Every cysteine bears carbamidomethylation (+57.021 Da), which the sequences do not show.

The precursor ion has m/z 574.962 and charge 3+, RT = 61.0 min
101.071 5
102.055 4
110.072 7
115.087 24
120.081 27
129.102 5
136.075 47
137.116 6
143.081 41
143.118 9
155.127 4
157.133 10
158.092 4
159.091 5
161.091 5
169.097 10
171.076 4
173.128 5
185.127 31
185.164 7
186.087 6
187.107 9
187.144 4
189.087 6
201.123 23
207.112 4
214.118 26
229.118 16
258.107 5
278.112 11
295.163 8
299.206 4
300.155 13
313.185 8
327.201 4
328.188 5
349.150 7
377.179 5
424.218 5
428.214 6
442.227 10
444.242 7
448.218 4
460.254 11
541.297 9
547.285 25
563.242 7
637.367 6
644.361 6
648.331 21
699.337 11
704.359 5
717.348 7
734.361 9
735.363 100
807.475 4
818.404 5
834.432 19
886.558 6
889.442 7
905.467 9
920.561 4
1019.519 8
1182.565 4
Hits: {"AAALDVYNAVSTSFQR[Label:13C(6)15N(4)]": "confident, 99%"}
Elemental formula: C69[13C]6H117N17[15N]4O25; Monoisotopic mass: 1721.8612 Da; Matched intensity: 80%; Bond coverage: 14 of 15; Organism: Homo sapiens; Neutral mass: 1721.864 Da; Order not shown by the fragments: none
Matched peaks: y1 at 185.127, y2 at 313.185, y3 at 460.254, y4 at 547.285, y5 at 648.331, y6 at 735.363, y7 at 834.432, y8 at 905.467, y9 at 1019.519, y10 at 1182.565, b2 at 143.081, b3 at 214.118, b4 at 327.201, b5 at 442.227, b6 at 541.297, b7 at 704.359, b8 at 818.404, b9 at 889.442, y6-H2O at 717.348, b5-H2O at 424.218, a2 at 115.087, a4 at 299.206, int. NA-CO at 158.092, int. ST-CO at 161.091, int. VS-H2O at 169.097, int. ST-H2O at 171.076, int. NA at 186.087, int. VS at 187.107, int. ST at 189.087, int. LD-CO at 201.123, int. LD at 229.118, int. YN at 278.112, int. ALD at 300.155, int. LDV at 328.188, int. YNA at 349.150, int. VYN at 377.179, int. VYNA at 448.218, imm Q at 101.071, imm F at 120.081, imm Y at 136.075

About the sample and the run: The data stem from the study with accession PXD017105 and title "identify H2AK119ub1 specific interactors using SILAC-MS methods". Organism(s): Homo sapiens. Sample details: strain: HEK293T; material: nuclear extract pull-down; extract: mononucleosome pull-down, in-gel digest; bait: H2AK119ub1 mononucleosome and unmodified H2A mononucleosome mixed. The enzyme used for digestion was trypsin. Precursors were fragmented using HCD; instrument: Q Exactive.